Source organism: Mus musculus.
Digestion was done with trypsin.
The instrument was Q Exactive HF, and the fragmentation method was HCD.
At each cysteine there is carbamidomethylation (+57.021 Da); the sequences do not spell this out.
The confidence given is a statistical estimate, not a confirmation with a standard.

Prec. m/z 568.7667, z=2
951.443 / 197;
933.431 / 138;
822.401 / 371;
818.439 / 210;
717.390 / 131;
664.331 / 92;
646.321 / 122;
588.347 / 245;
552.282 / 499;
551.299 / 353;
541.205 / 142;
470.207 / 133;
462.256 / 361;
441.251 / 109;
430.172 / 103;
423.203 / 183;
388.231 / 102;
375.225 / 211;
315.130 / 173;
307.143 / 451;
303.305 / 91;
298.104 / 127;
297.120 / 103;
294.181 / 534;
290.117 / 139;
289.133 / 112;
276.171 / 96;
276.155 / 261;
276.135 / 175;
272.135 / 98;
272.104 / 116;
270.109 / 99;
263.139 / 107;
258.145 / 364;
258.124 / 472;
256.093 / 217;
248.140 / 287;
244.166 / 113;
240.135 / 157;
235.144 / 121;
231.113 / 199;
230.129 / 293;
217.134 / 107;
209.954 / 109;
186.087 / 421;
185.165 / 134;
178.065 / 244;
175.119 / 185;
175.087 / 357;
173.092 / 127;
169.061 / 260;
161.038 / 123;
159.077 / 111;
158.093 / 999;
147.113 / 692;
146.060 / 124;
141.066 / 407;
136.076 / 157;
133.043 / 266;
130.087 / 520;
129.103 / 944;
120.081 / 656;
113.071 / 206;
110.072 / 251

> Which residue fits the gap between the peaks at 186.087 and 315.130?
The gap comes to 129.043. The residue that fits is glutamate (E), residue mass 129.043.

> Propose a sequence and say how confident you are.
{"NAEGTW[Oxidation]SVEK": "90%"}

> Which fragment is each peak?
129.103 -> y(1)-H2O; 130.087 -> y(1)-NH3; 147.113 -> y(1); 158.093 -> a(2); 169.061 -> b(2)-NH3; 186.087 -> b(2); 258.145 -> y(2)-H2O; 276.155 -> y(2); 297.120 -> b(3)-H2O; 298.104 -> b(3)-NH3; 315.130 -> b(3); 375.225 -> y(3); 462.256 -> y(4); 646.321 -> y(5)-H2O; 664.331 -> y(5); 822.401 -> y(7); 933.431 -> y(8)-H2O; 951.443 -> y(8)

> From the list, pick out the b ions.
b2 and b3.

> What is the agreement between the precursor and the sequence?
Calculation gives m/z 568.7646, hence an error of +3.8 ppm.

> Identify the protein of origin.
Methanethiol oxidase (Selenbp1, P17563), residues 280 to 289.

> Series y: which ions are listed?
y1, y2, y3, y4, y5, y7 and y8.